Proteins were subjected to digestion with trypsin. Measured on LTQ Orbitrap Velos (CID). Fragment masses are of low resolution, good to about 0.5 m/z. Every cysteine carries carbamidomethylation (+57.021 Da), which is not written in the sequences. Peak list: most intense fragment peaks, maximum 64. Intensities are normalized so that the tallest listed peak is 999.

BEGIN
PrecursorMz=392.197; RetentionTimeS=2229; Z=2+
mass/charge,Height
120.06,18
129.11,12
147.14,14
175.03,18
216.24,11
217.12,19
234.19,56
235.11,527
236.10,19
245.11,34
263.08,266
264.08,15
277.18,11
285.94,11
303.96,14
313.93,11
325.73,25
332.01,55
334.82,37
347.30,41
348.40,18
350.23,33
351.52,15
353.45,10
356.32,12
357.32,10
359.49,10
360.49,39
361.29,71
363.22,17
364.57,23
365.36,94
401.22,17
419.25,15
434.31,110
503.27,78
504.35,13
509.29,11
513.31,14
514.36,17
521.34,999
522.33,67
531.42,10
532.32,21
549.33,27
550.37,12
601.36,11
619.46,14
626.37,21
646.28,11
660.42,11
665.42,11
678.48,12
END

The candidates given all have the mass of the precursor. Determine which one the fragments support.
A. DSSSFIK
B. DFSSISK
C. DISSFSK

Candidate B, DFSSISK.

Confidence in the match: secure
Annotation: 234.19 y2, 235.11 a2, 245.11 b2-H2O, 263.08 b2, 325.73 y6-H2O++, 334.82 y6++, 347.30 y3, 350.23 b3, 434.31 y4, 503.27 y5-H2O, 521.34 y5, 532.32 b5-H2O